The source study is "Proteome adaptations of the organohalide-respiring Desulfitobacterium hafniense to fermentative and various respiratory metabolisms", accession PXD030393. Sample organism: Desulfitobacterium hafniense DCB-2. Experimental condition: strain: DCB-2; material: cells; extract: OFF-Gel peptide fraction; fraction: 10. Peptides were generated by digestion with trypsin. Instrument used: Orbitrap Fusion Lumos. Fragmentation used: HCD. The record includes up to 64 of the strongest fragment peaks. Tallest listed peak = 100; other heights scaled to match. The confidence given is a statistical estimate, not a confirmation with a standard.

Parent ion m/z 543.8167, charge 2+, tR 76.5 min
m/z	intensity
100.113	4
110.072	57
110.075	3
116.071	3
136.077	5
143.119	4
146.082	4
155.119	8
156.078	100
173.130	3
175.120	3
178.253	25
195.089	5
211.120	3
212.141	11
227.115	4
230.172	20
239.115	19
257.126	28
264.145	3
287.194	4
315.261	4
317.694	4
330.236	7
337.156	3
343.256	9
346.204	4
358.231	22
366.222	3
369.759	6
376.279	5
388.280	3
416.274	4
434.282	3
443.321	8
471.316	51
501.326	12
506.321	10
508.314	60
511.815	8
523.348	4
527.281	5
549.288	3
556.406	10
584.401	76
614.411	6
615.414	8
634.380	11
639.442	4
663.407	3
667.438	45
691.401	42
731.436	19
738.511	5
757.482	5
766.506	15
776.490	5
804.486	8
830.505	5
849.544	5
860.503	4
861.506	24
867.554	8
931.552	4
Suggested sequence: [TMT6plex]-GALLM[Oxidation]VTH [high, 99%]
Bond coverage: 7 of 7
Protein: ABC transporter related (Dhaf_3220, B8G1I7)
Position in protein: 206-213
Precursor neutral mass: 1085.619 Da
Specificity: one end was not made by the enzyme
Order taken from the database: none
Labelled peaks: 110.072 (imm H) | 156.078 (y1) | 230.172 (whole tag) | 239.115 (y2-H2O) | 257.126 (y2) | 287.194 (b1) | 330.236 (a2) | 358.231 (b2) | 443.321 (a3) | 471.316 (b3) | 511.815 (parent-CH4SO++) | 556.406 (a4) | 584.401 (b4) | 667.438 (b5-CH4SO) | 731.436 (b5) | 766.506 (b6-CH4SO) | 830.505 (b6) | 867.554 (b7-CH4SO) | 931.552 (b7)